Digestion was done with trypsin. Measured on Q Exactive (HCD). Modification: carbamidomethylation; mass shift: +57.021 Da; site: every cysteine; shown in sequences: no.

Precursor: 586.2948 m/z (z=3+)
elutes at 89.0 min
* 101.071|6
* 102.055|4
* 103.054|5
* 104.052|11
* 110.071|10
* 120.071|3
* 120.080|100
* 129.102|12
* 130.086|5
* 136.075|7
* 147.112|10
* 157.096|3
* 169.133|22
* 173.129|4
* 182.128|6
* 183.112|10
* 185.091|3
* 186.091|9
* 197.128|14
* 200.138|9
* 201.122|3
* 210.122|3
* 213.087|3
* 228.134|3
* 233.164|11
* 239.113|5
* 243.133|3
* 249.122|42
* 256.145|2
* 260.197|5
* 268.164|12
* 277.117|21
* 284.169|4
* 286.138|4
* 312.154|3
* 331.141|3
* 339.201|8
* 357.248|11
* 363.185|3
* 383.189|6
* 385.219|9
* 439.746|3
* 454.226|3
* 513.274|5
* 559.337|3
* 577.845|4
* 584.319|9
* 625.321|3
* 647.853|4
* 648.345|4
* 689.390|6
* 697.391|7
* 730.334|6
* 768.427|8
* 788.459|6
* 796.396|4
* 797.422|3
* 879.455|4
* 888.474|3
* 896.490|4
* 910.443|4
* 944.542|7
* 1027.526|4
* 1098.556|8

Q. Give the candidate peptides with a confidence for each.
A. FEADPVAMQALAQTHK, confident

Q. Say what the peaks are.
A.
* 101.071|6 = Q immonium
* 102.055|4 = E immonium
* 103.054|5 = none
* 104.052|11 = M immonium
* 110.071|10 = H immonium
* 120.071|3 = none
* 120.080|100 = F immonium
* 129.102|12 = y1-H2O
* 130.086|5 = y1-NH3
* 136.075|7 = none
* 147.112|10 = y1
* 157.096|3 = none
* 169.133|22 = int(PV-CO)
* 173.129|4 = none
* 182.128|6 = none
* 183.112|10 = none
* 185.091|3 = int(DP-CO)
* 186.091|9 = none
* 197.128|14 = int(PV)
* 200.138|9 = none
* 201.122|3 = none
* 210.122|3 = none
* 213.087|3 = int(DP)
* 228.134|3 = none
* 233.164|11 = none
* 239.113|5 = int(TH)
* 243.133|3 = none
* 249.122|42 = a2
* 256.145|2 = none
* 260.197|5 = none
* 268.164|12 = int(PVA)
* 277.117|21 = b2
* 284.169|4 = y2
* 286.138|4 = none
* 312.154|3 = int(DPV)
* 331.141|3 = int(AMQ)
* 339.201|8 = none
* 357.248|11 = none
* 363.185|3 = none
* 383.189|6 = int(ADPV)
* 385.219|9 = y3
* 439.746|3 = y8-H2O++
* 454.226|3 = none
* 513.274|5 = y4
* 559.337|3 = none
* 577.845|4 = none
* 584.319|9 = y5
* 625.321|3 = none
* 647.853|4 = y12++
* 648.345|4 = none
* 689.390|6 = none
* 697.391|7 = y6
* 730.334|6 = b7
* 768.427|8 = y7
* 788.459|6 = none
* 796.396|4 = y15-H2O++
* 797.422|3 = none
* 879.455|4 = y8-NH3
* 888.474|3 = none
* 896.490|4 = y8
* 910.443|4 = none
* 944.542|7 = none
* 1027.526|4 = y9
* 1098.556|8 = y10

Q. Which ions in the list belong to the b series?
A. b2 and b7.

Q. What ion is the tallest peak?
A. The ion at m/z 120.080 is F immonium, corresponding to the immonium ion of phenylalanine.